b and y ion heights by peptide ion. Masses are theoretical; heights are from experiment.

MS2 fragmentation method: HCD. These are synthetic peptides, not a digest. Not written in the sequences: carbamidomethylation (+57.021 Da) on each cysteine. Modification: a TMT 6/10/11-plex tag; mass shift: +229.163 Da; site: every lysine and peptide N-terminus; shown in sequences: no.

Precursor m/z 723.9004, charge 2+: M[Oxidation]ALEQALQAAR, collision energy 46
175.119  100.0 y1
246.156  15.0 y2
317.193  16.0 y3
377.206  10.0 b1
445.252  10.0 y4
448.243  9.0 b2
558.336  10.0 y5
561.327  11.0 b3
629.373  14.0 y6
690.369  12.0 b4
757.432  26.0 y7
818.428  8.0 b5
886.474  16.0 y8
889.465  3.0 b6
999.558  13.0 y9
1070.595  30.0 y10

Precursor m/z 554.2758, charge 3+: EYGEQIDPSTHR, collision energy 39
175.119  19.0 y1
299.159  21.0 y5²⁺
312.178  4.0 y2
356.672  2.0 y6²⁺
359.213  15.0 b1
413.226  6.0 y3
500.258  17.0 y4
522.276  19.0 b2
579.298  39.0 b3
597.310  100.0 y5
708.340  39.0 b4
712.337  11.0 y6
825.421  2.0 y7
836.399  25.0 b5
1064.510  3.0 b7

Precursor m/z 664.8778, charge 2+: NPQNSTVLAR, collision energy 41
175.119  86.0 y1
246.156  12.0 y2
344.213  100.0 b1
359.240  8.0 y3
441.266  7.0 b2
458.309  12.0 y4
559.356  6.0 y5
569.324  26.0 b3
646.388  13.0 y6
683.367  14.0 b4
760.431  23.0 y7
770.399  16.0 b5
871.447  39.0 b6
888.490  13.0 y8
970.516  22.0 b7
985.543  83.0 y9
1083.600  8.0 b8
1154.637  17.0 b9

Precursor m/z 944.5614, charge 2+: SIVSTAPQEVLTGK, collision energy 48
317.202  100.0 b1
376.276  12.0 y1
430.286  68.0 b2
433.297  20.0 y2
529.355  34.0 b3
534.345  19.0 y3
616.387  30.0 b4
647.429  11.0 y4
717.434  16.0 b5
746.497  4.0 y5
788.472  9.0 b6
875.540  1.0 y6
1013.583  2.0 b8
1100.651  3.0 y8

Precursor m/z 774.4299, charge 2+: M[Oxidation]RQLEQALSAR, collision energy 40
175.119  100.0 y1
246.156  10.0 y2
333.188  11.0 y3
446.272  6.0 y4
517.309  8.0 y5
586.331  15.0 y10²⁺
608.339  5.0 b8²⁺
645.368  31.0 y6
774.410  35.0 y7
887.495  17.0 y8
1015.553  29.0 y9

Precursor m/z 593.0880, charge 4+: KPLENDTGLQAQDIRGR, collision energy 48
175.119  36.0 y1
194.624  6.0 y3²⁺
232.140  47.0 y2
251.166  100.0 y4²⁺
294.218  33.0 b1²⁺
308.680  3.0 y5²⁺
342.744  8.0 b2²⁺
372.709  2.0 y6²⁺
388.242  3.0 y3
399.286  31.0 b3²⁺
408.228  5.0 y7²⁺
463.807  34.0 b4²⁺
472.257  3.0 y8²⁺
501.326  19.0 y4
520.829  17.0 b5²⁺
528.799  2.0 y9²⁺
557.310  5.0 y10²⁺
578.342  62.0 b6²⁺
587.428  27.0 b1
607.834  11.0 y11²⁺
616.353  3.0 y5
628.866  9.0 b7²⁺
657.377  21.0 b8²⁺
722.369  1.0 y13²⁺
744.411  2.0 y6
797.565  1.0 b3
815.448  4.0 y7
891.958  2.0 y16²⁺
943.507  1.0 y8
1113.612  1.0 y10